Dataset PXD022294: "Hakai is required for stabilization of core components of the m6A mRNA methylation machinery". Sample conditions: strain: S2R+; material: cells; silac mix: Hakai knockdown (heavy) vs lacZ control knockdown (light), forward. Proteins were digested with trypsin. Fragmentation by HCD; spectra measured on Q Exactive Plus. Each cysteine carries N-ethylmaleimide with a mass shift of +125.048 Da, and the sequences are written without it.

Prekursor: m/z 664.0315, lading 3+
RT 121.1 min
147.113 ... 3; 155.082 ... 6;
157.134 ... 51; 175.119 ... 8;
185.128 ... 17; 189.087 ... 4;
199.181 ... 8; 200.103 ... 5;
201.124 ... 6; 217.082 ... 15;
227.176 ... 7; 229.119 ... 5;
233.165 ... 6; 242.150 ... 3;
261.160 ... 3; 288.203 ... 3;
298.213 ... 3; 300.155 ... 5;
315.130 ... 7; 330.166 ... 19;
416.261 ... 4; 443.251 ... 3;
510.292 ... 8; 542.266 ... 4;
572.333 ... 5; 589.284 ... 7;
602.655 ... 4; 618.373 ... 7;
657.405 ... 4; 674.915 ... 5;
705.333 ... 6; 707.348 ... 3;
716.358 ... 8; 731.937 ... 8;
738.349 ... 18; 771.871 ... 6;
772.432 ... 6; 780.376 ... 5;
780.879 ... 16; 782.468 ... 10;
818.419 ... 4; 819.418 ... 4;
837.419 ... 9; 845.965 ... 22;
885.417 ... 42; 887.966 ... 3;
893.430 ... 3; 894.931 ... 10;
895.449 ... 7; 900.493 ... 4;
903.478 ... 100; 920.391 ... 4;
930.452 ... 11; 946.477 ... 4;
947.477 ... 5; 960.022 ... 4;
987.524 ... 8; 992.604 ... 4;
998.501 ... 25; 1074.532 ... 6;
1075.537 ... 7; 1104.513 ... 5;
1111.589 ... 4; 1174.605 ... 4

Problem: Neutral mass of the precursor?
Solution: 1989.073 Da, the result of (m/z minus 1.00728) times 3.

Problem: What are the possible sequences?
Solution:
1) AIDCNLSRPLPIHFLR	confident

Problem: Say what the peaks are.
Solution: 157.134 is a(2); 175.119 is y(1); 185.128 is b(2); 288.203 is y(2); 300.155 is b(3); 572.333 is y(4); 602.655 is y(14)^3+; 618.373 is y(10)^2+; 674.915 is y(11)^2+; 731.937 is y(12)^2+; 782.468 is y(6); 845.965 is y(13)^2+; 903.478 is y(14)^2+; 960.022 is y(15)^2+; 992.604 is y(8)
Likely also present: GAADIEEQVQQLYEHTR, charge 3, m/z 662.99; its peaks: 200.103 is b(3); 315.130 is b(4); 542.266 is y(4); 705.333 is y(5); 818.419 is y(6); 946.477 is y(7); 1074.532 is y(8)